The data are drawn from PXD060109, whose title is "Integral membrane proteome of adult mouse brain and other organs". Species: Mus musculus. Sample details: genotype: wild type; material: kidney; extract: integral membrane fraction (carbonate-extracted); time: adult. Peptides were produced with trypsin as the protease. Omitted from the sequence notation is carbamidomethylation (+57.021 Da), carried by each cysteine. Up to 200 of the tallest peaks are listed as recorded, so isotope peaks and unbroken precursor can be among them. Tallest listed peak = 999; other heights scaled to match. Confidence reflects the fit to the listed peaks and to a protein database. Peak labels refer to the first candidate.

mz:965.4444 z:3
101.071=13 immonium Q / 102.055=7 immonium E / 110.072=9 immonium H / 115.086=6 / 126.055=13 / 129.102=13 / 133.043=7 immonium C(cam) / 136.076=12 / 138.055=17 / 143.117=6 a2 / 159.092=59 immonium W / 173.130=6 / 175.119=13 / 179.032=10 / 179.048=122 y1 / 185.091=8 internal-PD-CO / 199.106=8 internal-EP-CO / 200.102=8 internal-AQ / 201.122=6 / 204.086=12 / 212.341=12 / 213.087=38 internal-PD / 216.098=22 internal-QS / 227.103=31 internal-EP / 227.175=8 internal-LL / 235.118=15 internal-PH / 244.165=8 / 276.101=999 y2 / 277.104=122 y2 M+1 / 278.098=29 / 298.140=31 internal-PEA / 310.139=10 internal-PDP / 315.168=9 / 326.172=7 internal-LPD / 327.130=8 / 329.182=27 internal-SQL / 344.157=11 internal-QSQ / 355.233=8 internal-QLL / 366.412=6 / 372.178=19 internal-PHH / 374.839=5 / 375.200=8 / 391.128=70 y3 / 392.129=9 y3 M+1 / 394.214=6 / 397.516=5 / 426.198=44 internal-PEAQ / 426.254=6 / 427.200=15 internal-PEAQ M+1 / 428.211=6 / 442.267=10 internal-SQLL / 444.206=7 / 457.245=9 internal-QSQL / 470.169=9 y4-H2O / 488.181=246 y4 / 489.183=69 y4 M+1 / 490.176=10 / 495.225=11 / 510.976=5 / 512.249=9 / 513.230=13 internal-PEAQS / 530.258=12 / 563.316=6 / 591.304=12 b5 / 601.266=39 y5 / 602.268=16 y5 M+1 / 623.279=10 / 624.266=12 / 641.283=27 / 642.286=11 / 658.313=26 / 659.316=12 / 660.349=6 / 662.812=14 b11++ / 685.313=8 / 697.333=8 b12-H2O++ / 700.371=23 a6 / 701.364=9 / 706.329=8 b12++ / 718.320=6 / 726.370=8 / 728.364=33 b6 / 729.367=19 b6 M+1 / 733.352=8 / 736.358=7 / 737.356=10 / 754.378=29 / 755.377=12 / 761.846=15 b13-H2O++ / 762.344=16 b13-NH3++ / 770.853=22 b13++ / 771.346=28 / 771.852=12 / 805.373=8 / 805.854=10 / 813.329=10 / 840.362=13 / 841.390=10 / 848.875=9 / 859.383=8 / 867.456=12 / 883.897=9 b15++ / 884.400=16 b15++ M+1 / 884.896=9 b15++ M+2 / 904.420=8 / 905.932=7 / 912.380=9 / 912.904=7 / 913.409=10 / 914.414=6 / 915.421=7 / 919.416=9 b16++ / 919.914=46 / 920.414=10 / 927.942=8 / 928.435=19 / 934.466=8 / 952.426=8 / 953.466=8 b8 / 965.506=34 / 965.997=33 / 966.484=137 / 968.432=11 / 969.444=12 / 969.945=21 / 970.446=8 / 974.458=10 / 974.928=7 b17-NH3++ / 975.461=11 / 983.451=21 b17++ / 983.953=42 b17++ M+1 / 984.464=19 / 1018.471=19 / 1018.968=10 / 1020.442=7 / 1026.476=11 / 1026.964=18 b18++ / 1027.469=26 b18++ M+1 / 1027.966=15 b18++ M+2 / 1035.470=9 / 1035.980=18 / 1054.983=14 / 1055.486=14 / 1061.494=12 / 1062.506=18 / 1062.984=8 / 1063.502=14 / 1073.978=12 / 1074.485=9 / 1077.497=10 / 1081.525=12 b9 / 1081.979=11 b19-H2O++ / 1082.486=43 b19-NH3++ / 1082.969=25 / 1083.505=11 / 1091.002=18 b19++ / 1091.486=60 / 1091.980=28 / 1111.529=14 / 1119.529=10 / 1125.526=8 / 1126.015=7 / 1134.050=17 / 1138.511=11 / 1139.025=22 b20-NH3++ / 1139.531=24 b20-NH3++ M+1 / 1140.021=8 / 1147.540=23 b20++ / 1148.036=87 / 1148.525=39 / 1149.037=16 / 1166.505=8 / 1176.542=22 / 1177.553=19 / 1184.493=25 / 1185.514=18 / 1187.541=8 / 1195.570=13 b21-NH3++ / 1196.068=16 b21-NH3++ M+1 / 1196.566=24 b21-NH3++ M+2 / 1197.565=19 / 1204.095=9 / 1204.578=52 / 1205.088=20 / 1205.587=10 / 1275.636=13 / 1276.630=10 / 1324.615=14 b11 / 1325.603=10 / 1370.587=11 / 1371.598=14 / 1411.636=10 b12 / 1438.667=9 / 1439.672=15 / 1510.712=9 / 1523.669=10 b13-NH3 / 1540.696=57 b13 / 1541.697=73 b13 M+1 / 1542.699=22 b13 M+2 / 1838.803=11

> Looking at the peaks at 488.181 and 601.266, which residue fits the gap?
The difference is 113.085, which corresponds to leucine or isoleucine (L/I), residue mass 113.084.

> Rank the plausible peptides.
GLWPHHPQQDQSEPEAQSQLLPDPC 0.99

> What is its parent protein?
Endosomal/lysosomal proton channel TMEM175 (Tmem175, Q9CXY1), residues 475 to 499.